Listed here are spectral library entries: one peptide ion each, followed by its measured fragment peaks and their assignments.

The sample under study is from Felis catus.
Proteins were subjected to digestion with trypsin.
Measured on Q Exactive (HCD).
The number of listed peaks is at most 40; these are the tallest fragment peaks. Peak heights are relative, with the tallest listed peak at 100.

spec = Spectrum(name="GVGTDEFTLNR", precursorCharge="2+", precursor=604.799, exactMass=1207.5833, peak_list={101.071: 18, 110.072: 9, 116.071: 12, 120.081: (50, "imm(F)"), 129.102: (100, "a2"), 131.081: (7, "internal-GT-28"), 136.076: 36, 143.081: 11, 147.113: 9, 157.097: (19, "b2"), 159.076: (9, "internal-GT"), 159.091: 8, 161.092: 13, 171.076: 18, 175.119: (23, "y1"), 185.165: 11, 189.087: 15, 207.113: 8, 219.149: 7, 235.144: 7, 256.094: 8, 289.162: (7, "y2"), 299.135: 7, 402.245: (8, "y3"), 503.294: (21, "y4"), 517.747: (8, "y9-18^2+"), 558.325: 30, 596.295: 7, 619.356: 49, 650.364: (24, "y5"), 732.441: 16, 779.401: (14, "y6"), 803.481: 11, 872.482: 11, 890.507: 18, 894.430: (23, "y7"), 995.497: 8, 996.502: 8, 1034.484: (7, "b10"), 1052.501: (35, "y9")})
Estimated probability: 99%